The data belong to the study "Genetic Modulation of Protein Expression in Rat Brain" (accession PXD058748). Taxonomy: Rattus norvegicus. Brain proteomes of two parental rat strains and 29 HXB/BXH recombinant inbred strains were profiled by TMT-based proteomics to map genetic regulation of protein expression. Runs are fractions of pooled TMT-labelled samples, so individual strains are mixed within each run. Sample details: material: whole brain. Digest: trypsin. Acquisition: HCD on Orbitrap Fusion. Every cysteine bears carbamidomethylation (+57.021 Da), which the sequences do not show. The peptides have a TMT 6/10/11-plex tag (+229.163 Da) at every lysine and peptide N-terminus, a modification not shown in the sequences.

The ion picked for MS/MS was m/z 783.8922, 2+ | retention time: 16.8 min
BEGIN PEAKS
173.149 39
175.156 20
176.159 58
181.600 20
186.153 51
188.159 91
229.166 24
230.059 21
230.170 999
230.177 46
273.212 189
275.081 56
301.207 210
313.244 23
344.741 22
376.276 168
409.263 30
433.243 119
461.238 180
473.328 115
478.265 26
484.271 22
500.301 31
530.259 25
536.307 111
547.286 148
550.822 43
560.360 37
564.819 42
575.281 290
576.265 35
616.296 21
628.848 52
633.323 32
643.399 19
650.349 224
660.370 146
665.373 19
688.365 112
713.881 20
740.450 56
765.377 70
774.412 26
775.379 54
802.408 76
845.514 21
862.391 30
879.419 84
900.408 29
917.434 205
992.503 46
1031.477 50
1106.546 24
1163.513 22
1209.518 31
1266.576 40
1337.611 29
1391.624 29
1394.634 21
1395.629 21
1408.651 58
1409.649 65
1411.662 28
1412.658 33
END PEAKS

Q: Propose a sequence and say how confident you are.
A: ACNLNDNCK
Confidence in the match: confident

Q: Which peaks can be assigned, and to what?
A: 376.276 = y1+; 536.307 = y2+; 650.349 = y3+; 765.377 = y4+; 879.419 = y5+; 992.503 = y6+; 1106.546 = y7+; 1266.576 = y8+; 301.207 = b1+; 461.238 = b2+; 575.281 = b3+; 688.365 = b4+; 802.408 = b5+; 917.434 = b6+; 1031.477 = b7+; 633.323 = y3-NH3+; 862.391 = y5-NH3+; 900.408 = b6-NH3+; 273.212 = a1+; 433.243 = a2+; 547.286 = a3+; 660.370 = a4+; 774.412 = a5+; 775.379 = precursor-NH3++; 275.081 = int(CN); 230.170 = cleaved tag

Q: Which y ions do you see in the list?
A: y1, y2, y3, y4, y5, y6, y7 and y8.